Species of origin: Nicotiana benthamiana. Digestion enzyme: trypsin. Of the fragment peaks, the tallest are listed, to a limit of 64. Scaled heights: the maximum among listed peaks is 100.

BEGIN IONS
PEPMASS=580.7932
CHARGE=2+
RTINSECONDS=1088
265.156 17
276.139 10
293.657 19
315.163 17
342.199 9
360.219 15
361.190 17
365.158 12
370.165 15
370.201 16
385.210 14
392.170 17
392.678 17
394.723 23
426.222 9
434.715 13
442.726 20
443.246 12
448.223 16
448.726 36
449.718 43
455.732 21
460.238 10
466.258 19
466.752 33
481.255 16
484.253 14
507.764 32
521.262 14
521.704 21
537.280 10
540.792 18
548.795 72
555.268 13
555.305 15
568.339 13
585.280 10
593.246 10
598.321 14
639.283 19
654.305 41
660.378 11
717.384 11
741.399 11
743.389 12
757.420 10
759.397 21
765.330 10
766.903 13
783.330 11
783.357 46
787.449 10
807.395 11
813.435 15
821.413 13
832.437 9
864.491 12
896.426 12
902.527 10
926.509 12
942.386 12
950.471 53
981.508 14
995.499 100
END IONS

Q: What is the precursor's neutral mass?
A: Neutral mass: 1159.572 Da; formula: (m/z − 1.00728) × 2.

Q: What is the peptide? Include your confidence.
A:
- SGM(+15.99)KPHELVF (confidence 0.98)

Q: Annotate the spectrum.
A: 265.156 is y2, 741.399 is y6, 537.280 is y9++, 654.305 is b6, 783.357 is b7, 392.170 is b7++, 896.426 is b8, 448.726 is b8++, 995.499 is b9, 765.330 is b7-H2O, 832.437 is b8-CH4SO, 548.795 is precursor-CH4SO++

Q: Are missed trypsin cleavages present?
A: Missed sites: 0.

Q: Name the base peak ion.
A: m/z 995.499 is due to b9, that is, the first 9 residues (SGMKPHELV), charge 1+.